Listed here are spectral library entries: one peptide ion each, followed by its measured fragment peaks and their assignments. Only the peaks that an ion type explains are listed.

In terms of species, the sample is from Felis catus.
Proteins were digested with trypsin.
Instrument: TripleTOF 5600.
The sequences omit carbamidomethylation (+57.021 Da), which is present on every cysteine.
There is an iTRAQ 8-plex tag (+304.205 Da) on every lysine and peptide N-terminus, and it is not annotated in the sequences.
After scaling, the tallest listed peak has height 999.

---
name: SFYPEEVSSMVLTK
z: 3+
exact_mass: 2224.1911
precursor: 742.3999
MZ: [104.055,136.078,259.094,305.212,356.147,392.244,451.316,455.215,511.317,521.302,539.311,552.364,647.438,665.447,674.378,684.365,702.372,764.513,799.432,895.550,928.472,982.582,1029.515,1057.518,1156.582,1225.604,1312.628,1330.647]
int: [57,49,19,58,314,126,312,40,78,100,301,397,35,305,225,36,999,148,29,29,23,22,52,94,48,27,156,40]
assignment: ["immonium M","immonium Y","int. EE","whole tag","int. PEE","b1","y1","int. PEEV","a2","b2-H2O","b2","y2","y3-H2O","y3","a3","b3-H2O","b3","y4","b4","y5","b5","y6","a6","b6","b7","b8-H2O","b9-H2O","b9"]
ID confidence: 0.99

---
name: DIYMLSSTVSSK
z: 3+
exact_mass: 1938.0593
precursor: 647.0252
MZ: [104.055,136.077,305.210,420.238,451.317,533.319,538.352,613.343,625.385,668.389,696.388,724.437,827.435,940.507,1027.551]
int: [131,839,237,588,814,491,169,97,369,103,999,95,509,115,101]
assignment: ["immonium M","immonium Y","whole tag","b1","y1","b2","y2","y9-H2O++","y3","a3","b3","y4","b4","b5","b6"]
ID confidence: 0.99

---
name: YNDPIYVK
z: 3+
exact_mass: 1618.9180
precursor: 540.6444
MZ: [136.076,305.210,451.315,468.272,550.390,564.315,582.326,697.345,713.445,794.392,879.485,907.466]
int: [999,139,497,235,155,121,122,65,166,167,66,73]
assignment: ["immonium Y","whole tag","y1","b1","y2","b2-H2O","b2","b3","y3","b4","a5","b5"]
ID confidence: 0.99